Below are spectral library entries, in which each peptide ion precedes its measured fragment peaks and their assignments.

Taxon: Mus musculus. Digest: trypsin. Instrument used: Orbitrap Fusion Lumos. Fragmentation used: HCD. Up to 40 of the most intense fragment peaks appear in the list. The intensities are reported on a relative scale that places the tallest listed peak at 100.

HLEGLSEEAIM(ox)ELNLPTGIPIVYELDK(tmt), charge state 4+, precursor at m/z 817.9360
120.081	18	?
136.075	22	immonium Y
178.198	25	?
178.205	75	?
181.097	11	int(PT-H2O)
183.149	31	int(LP-CO)
199.108	9	int(PT)
208.097	9	?
211.144	27	int(LP)
230.170	32	whole tag
238.118	18	int(PTG-H2O)
251.150	14	b2
256.129	23	int(PTG)
277.085	16	int(M(ox)E)
293.113	9	int(YE)
310.212	10	int(PIV)
341.218	23	int(LNL)
346.090	10	?
362.182	11	b3-H2O
369.213	17	int(LPTG)
376.276	100	y1
489.359	15	?
491.302	60	y2
550.298	14	b5
604.387	60	y3
658.361	10	?
693.379	9	?
733.429	25	y4
766.373	15	b7
848.919	15	?
885.487	26	?
895.415	27	b8
896.493	40	y5
966.452	49	b9
995.560	17	y6
1079.536	27	b10
1205.696	36	y8
1356.619	9	?
1358.688	9	?
1696.827	9	?
Probability correct: 95%

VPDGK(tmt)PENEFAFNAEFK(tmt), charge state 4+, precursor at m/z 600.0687
120.081	94	immonium F
173.092	5	?
178.202	17	?
185.165	6	?
191.118	5	?
230.170	32	whole tag
231.113	10	?
262.119	8	int(FN)
288.134	5	?
314.187	6	?
341.146	8	int(PEN)
376.276	78	y1
415.287	9	int(GK(tmt))
470.188	10	int(PENE)
484.256	6	y6-NH3++
523.344	100	y2
530.314	7	int(DGK(tmt))
540.268	6	?
548.778	14	?
598.311	10	b9++
608.314	6	?
608.816	6	?
617.257	7	int(PENEF)
622.312	12	?
627.367	35	int(PDGK(tmt))
634.376	11	y3-H2O
639.351	5	?
643.833	6	?
649.325	6	?
652.387	33	y3
657.831	18	y9-NH3++
658.334	19	y9-NH3++ M+1
671.846	6	b10++
672.348	6	b10++ M+1
707.364	8	b11++
723.424	17	y4
726.435	12	b5
762.420	7	?
853.462	6	int(PDGK(tmt)PE)
1096.546	7	?
Probability correct: 99%

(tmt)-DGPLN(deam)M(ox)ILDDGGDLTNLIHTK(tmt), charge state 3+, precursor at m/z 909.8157
216.098	7	int(TN)
230.170	26	whole tag
298.690	14	y3-H2O++
307.695	14	y3++
329.182	8	int(LTN)
345.104	9	int(DDGG)
345.197	18	b1
376.276	43	y1
402.219	13	b2
437.713	6	?
460.131	9	?
477.324	82	y2
487.308	7	?
499.272	7	b3
573.215	9	?
584.361	20	a4
596.372	18	y3-H2O
612.356	46	b4
614.382	100	y3
681.377	6	?
699.391	8	a5
727.383	89	b5
727.466	43	y4
810.419	27	b6-CH4SO
840.550	14	y5
874.417	42	b6
895.508	6	?
923.503	21	b7-CH4SO
954.593	15	y6
987.501	23	b7
1036.587	13	b8-CH4SO
1055.641	11	y7
1100.585	13	b8
1151.614	13	b9-CH4SO
1215.613	7	b9
1266.641	10	b10-CH4SO
1267.644	10	b10-CH4SO M+1
1495.711	14	b13-CH4SO
1496.713	15	b13-CH4SO M+1
1559.709	9	b13
Probability correct: 99%